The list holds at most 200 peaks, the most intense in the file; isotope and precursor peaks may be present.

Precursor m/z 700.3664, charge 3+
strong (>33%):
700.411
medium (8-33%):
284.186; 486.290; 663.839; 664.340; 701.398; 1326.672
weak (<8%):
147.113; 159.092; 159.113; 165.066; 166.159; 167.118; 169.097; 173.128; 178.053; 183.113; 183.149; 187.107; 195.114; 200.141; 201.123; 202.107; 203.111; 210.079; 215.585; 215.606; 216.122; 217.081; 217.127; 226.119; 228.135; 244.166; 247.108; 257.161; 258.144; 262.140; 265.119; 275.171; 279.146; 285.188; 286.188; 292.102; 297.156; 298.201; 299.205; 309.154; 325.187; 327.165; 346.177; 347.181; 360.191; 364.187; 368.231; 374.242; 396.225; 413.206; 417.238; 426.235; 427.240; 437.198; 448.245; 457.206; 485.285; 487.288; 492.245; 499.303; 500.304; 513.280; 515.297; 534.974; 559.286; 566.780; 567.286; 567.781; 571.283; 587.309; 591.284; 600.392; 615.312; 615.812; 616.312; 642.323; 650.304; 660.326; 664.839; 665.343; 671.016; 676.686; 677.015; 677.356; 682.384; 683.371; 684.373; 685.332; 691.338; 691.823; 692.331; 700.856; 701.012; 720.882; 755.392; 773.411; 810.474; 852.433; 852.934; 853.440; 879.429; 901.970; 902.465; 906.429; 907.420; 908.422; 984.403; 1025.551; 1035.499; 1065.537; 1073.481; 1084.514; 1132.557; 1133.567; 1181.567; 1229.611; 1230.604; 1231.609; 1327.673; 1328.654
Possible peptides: {"APQVYTIPPPKEQMAK[+58.0055]DK": "likely"}
Peak assignments:
663.839,y11(2+)
664.340,y11(2+) isotope
1326.672,y11
1327.673,y11 isotope
664.839,y11(2+) 2nd isotope
615.312,y10(2+)
676.686,y17(3+)
1132.557,y9
1229.611,y10
852.934,y14(2+) isotope
396.225,b4
615.812,y10(2+) isotope
325.187,int(PQV)
1133.567,y9 isotope
1230.604,y10 isotope
852.433,y14(2+)
902.465,y15(2+) isotope
147.113,y1
297.156,b3
169.097,b2
677.015,y17(3+) isotope
901.970,y15(2+)
665.343,y11(2+) 3rd isotope
677.356,int(PPPKEQ)
642.323,b6-H2O
368.231,a4
364.187,int(VYT)
346.177,int(VYT-H2O)
773.411,b7
559.286,b5
616.312,y10(2+) 2nd isotope
650.304,y5
1035.499,y8
660.326,b6
853.440,y14(2+) 2nd isotope
908.422,y7 isotope
907.420,y7
1231.609,y10 2nd isotope
448.245,y3
566.780,y9(2+)
279.146,b3-H2O
685.332,int(PKEQMA)
492.245,int(QVYT)
262.140,y2

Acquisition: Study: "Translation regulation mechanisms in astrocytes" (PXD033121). The sample originates from Mus musculus. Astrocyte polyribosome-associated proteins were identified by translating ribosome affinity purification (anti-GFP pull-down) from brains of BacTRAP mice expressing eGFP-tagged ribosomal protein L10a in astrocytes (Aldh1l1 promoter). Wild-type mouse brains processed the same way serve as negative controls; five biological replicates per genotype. For digestion, trypsin was used. Which instrument and fragmentation? Q Exactive HF and HCD.